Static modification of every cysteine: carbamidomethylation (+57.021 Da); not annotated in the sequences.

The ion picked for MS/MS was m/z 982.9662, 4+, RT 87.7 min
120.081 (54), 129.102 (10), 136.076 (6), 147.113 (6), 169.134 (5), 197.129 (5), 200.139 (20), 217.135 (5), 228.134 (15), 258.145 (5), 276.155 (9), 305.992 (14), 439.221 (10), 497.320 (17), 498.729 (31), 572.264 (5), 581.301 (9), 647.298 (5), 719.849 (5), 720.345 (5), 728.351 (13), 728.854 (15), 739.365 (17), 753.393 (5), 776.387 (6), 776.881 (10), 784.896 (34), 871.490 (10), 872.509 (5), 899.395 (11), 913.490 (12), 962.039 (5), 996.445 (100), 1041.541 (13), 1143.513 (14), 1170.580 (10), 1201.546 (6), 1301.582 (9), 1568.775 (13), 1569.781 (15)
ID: NILRPM[+15.9949]TAQEGNNLPVSTFNGIEDGTFPCGTAAYEK [0.90]
Modifications: oxidation on M6 | Calculated mass: 3927.8408 Da | Precursor error: -1.3 ppm | Matched intensity: 88% | Bond coverage: 16 of 35 | Precursor neutral mass: 3927.836 Da | Order taken from the database: N1-I2, L3-R4, P5-A8, G11-N13, P15-D24, G25-T26, G30-T31
Peak assignments:
m/z 120.081: Imm-F
m/z 129.102: y1-H2O
m/z 136.076: Imm-Y
m/z 147.113: y1
m/z 169.134: int. PV-CO
m/z 197.129: int. PV
m/z 200.139: a2
m/z 228.134: b2
m/z 258.145: y2-H2O
m/z 276.155: y2
m/z 439.221: y3
m/z 497.320: b4
m/z 498.729: y9²⁺
m/z 572.264: y10²⁺
m/z 581.301: y5
m/z 719.849: b13-NH3²⁺
m/z 720.345: b13-NH3²⁺ isotope
m/z 728.351: b13²⁺
m/z 728.854: b13²⁺ isotope
m/z 739.365: y7
m/z 776.387: b14-NH3²⁺
m/z 784.896: b14²⁺
m/z 899.395: y8
m/z 913.490: b8
m/z 996.445: y9
m/z 1041.541: b9
m/z 1143.513: y10
m/z 1170.580: b10
m/z 1301.582: y12
m/z 1568.775: b14
m/z 1569.781: b14 isotope

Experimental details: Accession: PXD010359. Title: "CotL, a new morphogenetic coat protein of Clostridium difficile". The sample comes from Clostridioides difficile 630. Sample conditions: strain: 630; material: spores; extract: total spore proteins, urea 8 M. The peptides result from digestion with trypsin. Spectra from Q Exactive HF, fragmentation method HCD.